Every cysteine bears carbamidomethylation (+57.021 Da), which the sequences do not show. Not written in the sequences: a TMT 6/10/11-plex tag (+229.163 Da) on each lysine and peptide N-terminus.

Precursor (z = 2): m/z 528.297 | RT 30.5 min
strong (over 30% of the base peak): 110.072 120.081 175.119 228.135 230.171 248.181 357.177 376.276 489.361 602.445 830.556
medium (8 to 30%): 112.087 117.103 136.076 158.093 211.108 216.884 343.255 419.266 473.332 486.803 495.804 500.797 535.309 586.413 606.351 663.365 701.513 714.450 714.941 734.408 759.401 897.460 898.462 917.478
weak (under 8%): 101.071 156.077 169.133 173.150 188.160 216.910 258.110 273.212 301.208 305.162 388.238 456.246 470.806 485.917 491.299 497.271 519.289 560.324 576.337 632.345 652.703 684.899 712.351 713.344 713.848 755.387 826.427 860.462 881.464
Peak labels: 175.119 y1 | 755.387 y6 | 301.208 b1 | 576.337 b3 | 663.365 b4 | 734.408 b5 | 881.464 b6 | 158.093 y1-NH3 | 305.162 y2-NH3 | 273.212 a1 | 519.289 p-H2O++ | 101.071 immonium Q | 112.087 immonium R-NH3 | 120.081 immonium F | 230.171 cleaved tag
Rank 1: AFQSAFR
Probability correct: 90%
Modifications: only the fixed ones
Matched intensity: 23%
Bonds covered: 5 of 6
Species: Rattus norvegicus
Observed mass: 1054.579 Da

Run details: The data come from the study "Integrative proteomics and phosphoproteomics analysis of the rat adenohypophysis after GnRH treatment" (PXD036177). The sample was sourced from Rattus norvegicus. Conditions of this sample: material: adenohypophysis; multiplexed conditions: negative control and GnRH (gonadorelin) treated. The protease here was trypsin. Spectra from Q Exactive HF, fragmentation method HCD.